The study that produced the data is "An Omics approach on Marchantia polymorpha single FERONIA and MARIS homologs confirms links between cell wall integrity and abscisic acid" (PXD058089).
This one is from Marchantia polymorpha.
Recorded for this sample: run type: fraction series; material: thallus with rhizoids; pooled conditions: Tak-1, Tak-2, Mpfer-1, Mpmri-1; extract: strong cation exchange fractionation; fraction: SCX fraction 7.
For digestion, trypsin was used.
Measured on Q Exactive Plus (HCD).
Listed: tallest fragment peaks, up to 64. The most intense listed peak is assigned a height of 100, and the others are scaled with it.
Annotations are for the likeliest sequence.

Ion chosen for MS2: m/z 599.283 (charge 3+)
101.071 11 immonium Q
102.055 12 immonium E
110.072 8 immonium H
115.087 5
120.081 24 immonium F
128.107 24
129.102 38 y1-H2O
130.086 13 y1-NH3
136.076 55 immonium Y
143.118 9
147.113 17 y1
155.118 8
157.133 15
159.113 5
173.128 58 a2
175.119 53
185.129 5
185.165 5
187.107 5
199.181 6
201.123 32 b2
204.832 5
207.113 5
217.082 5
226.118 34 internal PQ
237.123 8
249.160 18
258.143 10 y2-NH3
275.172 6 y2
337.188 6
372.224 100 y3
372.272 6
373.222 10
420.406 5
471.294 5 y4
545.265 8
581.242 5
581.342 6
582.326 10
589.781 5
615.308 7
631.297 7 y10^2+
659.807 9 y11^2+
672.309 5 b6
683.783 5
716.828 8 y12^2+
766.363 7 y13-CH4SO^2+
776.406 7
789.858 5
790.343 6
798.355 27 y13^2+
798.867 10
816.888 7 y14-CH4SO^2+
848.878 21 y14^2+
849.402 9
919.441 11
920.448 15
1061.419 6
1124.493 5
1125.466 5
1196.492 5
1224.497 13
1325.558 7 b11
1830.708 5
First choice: VTYNGHEM(ox)TEFVPQK (99%)
Mods: oxidation on M8 | Formula: C79H118N20O26S | Calculated monoisotopic mass: 1794.8247 Da | Backbone bonds with an ion: 10 of 14 | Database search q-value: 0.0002 | Neutral mass: 1794.827 Da | Residues the ladder does not order: E7-F11